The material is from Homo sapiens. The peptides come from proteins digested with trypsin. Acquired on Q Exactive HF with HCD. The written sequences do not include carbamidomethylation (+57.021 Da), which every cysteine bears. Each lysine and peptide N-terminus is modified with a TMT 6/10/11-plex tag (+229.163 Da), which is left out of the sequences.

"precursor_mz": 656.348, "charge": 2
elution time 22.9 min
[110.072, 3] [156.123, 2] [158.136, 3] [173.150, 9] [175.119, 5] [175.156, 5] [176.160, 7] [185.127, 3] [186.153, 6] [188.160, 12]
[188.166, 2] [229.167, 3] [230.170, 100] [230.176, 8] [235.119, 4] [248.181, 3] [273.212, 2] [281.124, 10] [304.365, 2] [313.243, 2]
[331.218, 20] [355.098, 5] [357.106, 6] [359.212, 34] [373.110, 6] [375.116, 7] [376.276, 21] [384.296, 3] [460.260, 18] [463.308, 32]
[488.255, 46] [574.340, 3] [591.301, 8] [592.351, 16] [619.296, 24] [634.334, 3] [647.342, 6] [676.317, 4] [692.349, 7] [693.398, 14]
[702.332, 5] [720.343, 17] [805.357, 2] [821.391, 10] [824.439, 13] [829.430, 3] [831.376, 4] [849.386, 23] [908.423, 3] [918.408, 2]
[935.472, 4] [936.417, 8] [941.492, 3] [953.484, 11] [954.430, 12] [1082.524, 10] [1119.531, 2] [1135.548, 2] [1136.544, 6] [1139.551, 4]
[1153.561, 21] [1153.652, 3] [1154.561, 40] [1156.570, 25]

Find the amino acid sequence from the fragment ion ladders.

In neutral form, the 2+ precursor at m/z 656.348 has a mass of 1310.681 Da.

Reading the y ions from the C-terminus, with water plus a proton (19.018) as the start:
y1 376.276: +357.258 = K(+229.16)
y2 463.308: +87.032 = S
y3 592.351: +129.043 = E
y4 693.398: +101.047 = T
y5 824.439: +131.041 = M
y6 953.484: +129.045 = E
From the end of the y ladder to the whole peptide (MH+): 358.20 = E with the terminal +229.16

The b series goes from the N-terminus, and its starting value is a proton (1.007):
b1 359.212: +358.205 = E with the terminal +229.16
b2 488.255: +129.043 = E
b3 619.296: +131.041 = M
b4 720.343: +101.047 = T
b5 849.386: +129.043 = E
b6 936.417: +87.031 = S
Mass difference, last b ion to MH+ minus H2O: 357.26 = K(+229.16)

The matched peptide reads EEMTESK and has a calculated mass of 1310.679 Da.

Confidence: 99%
Peak labels: 230.170 [cleaved tag], 331.218 [a1], 359.212 [b1], 376.276 [y1], 460.260 [a2], 463.308 [y2], 488.255 [b2], 574.340 [y3-H2O], 591.301 [a3], 592.351 [y3], 619.296 [b3], 647.342 [precursor-H2O^2], 692.349 [a4], 693.398 [y4], 702.332 [b4-H2O], 720.343 [b4], 821.391 [a5], 824.439 [y5], 831.376 [b5-H2O], 849.386 [b5], 908.423 [a6], 918.408 [b6-H2O], 935.472 [y6-H2O], 936.417 [b6], 953.484 [y6]